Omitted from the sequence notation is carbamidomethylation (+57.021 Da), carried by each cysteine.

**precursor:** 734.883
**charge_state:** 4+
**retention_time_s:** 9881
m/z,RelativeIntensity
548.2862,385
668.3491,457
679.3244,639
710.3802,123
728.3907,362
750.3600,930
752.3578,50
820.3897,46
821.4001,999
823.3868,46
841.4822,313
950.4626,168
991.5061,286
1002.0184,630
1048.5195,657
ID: ALKAEQSLPVFIHSHDTAGLAAMCQLK
How sure: highly likely
Not ruled out: -
Formula: C129H210N36O38S2
Share of listed intensity explained: 98%
Cleavages seen: 10 of 26
Source protein: Pyruvate carboxylase subunit B (pycB, Q88C37)
Position in protein: 192-218
Organism: Pseudomonas putida
Precursor neutral mass: 2935.503 Da
Residues whose order the peaks leave open: A1-S7, P9-V10, F11-I12, H13-A18, C24-K27
Fragment ions:
- 548.2862: y(4)
- 668.3491: b(19)+++
- 679.3244: y(5)
- 710.3802: b(7)-H2O
- 728.3907: b(7)
- 750.3600: y(6)
- 820.3897: y(15)++
- 821.4001: y(7)
- 841.4822: b(8)
- 950.4626: y(17)++
- 991.5061: y(9)
- 1002.0184: b(19)++
- 1048.5195: y(19)++

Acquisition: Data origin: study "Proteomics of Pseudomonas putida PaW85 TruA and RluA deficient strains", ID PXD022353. This sample is of Pseudomonas putida KT2440 origin. Sample details: strain: PaW85 (KT2440 isogenic); material: whole cells; genotype: truA deletion; medium: M9 glucose + casamino acids; time: mid-log phase. Peptides were generated by digestion with trypsin. Acquired on LTQ Orbitrap XL.